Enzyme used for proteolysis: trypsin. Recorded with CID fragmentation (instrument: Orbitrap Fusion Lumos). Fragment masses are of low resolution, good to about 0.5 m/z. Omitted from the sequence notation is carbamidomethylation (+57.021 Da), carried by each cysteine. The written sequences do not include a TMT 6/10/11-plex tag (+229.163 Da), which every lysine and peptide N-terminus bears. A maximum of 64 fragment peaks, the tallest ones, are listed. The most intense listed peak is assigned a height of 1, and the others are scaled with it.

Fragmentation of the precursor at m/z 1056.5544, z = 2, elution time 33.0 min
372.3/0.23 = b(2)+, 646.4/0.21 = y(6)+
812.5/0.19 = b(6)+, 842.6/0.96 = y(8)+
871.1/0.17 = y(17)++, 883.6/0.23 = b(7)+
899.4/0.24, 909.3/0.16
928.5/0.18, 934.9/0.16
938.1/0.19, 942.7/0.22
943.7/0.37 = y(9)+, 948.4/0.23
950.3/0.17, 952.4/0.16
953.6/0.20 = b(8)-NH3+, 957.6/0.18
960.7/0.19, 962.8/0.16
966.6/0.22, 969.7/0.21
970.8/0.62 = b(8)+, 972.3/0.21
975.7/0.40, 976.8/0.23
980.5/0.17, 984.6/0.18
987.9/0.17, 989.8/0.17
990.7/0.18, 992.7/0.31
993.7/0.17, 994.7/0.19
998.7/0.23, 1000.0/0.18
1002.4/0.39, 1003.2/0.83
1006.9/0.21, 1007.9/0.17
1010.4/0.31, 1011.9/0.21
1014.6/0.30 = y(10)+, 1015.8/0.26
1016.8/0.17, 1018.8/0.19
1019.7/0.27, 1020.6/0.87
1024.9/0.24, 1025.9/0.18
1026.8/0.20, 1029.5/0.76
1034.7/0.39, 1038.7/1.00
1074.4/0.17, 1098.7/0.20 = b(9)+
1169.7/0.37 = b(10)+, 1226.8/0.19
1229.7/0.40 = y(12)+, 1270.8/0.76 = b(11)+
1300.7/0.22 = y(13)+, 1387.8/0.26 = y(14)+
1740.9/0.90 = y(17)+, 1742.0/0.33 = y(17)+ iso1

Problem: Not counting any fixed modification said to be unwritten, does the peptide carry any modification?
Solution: No modifications to list.

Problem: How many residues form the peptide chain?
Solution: The peptide has 19 residues.

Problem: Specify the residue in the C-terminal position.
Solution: Arginine (R).

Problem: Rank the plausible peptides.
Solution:
1. AAPQQSASQATPVTQGQGR: 0.99

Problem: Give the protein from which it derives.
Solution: Synapsin-1 (Syn1, O88935), residues 513 to 531.

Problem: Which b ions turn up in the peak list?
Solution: b2, b6, b7, b8, b9, b10 and b11.

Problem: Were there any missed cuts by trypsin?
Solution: Zero missed sites.

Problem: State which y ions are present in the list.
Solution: y6, y8, y9, y10, y12, y13, y14 and y17.